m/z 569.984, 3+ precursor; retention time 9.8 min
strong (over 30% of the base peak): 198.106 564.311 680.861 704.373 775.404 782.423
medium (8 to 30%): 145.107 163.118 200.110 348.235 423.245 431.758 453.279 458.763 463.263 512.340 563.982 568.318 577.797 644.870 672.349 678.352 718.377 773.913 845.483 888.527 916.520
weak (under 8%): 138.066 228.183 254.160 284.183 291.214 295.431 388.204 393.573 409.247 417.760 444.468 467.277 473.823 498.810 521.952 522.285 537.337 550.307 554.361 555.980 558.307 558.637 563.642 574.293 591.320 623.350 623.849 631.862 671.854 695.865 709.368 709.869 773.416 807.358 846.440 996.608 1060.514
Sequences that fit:
1. [iTRAQ4plex]-RPRPPNAPSQDGK[iTRAQ4plex] - 0.99
PTMs: an iTRAQ 4-plex tag on the N-terminus and an iTRAQ 4-plex tag on K13
Elemental formula: C67[13C]6H122N24[15N]2O21
Share of listed intensity explained: 61%
Bonds covered: 9 of 12
Observed mass: 1706.930 Da
Labelled peaks:
145.107: cleaved tag
254.160: int PR
291.214: y1
348.235: y2
388.204: y6(2+)
423.245: b6-NH3(2+)
431.758: b6(2+)
458.763: b7-NH3(2+)
463.263: y3
467.277: b7(2+)
537.337: b3-NH3
554.361: b3
563.982: parent-H2O(3+)
564.311: parent-NH3(3+)
574.293: y4-NH3
577.797: y10(2+)
591.320: y4
623.350: b10(2+)
623.849: b10(2+) isotope
671.854: b11-H2O(2+)
672.349: b11-NH3(2+)
678.352: y5
680.861: b11(2+)
695.865: y12-NH3(2+)
704.373: y12(2+)
709.368: b12(2+)
709.869: b12(2+) isotope
775.404: y6
845.483: b6-NH3
846.440: y7
916.520: b7-NH3

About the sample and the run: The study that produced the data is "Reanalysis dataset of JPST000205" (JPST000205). The biological source of the sample is Homo sapiens. Sample conditions: strain: HCT116; material: cells; health: colorectal cancer; itraq mix: metastatic clone (116, 117) vs non-metastatic parent clone (114, 115). The digesting enzyme was trypsin. What were the spectra measured on? LTQ Orbitrap Velos.